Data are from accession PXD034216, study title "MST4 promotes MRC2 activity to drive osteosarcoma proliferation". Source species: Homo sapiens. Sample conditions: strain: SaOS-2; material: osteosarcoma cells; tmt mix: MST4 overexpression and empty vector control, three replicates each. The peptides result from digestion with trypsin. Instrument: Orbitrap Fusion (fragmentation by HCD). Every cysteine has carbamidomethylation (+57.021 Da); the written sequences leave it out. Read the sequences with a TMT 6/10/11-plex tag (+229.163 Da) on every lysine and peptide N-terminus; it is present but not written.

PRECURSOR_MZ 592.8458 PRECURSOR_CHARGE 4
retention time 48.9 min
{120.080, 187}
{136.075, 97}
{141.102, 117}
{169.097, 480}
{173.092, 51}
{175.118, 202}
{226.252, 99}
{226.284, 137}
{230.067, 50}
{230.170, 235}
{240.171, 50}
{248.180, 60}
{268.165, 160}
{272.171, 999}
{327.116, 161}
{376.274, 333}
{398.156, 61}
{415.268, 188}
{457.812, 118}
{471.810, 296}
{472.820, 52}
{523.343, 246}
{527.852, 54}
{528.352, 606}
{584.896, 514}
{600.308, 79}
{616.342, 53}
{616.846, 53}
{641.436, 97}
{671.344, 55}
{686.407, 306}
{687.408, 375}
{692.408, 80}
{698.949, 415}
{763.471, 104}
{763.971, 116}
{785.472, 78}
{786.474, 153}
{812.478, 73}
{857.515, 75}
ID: KNQILIIDEATANVDPR
Confidence: very high, 99%
Also possible: n/a
Modified residues: only the fixed ones | Molecular formula: C98[13C]8H180N26[15N]2O32 | Mass error: +0.6 ppm | From protein: ATP-binding cassette sub-family C member 4 (ABCC4, O15439) | Location: 1194-1210 | Observed mass: 2367.354 Da | Residues the ladder does not order: K1-Q3, A10-T11, N13-D15
Fragment ions: 175.118 is y1 +R | 272.171 is y2 +P | 600.308 is y5 +NVD | 671.344 is y6 +A | 415.268 is b3^2 +KNQ | 471.810 is b4^2 +I | 528.352 is b5^2 +L | 584.896 is b6^2 +I | 641.436 is b7^2 +I | 698.949 is b8^2 +D | 763.471 is b9^2 +E | 173.092 is AT internal | 230.170 is tag ion | 763.971 is b9^2 isotope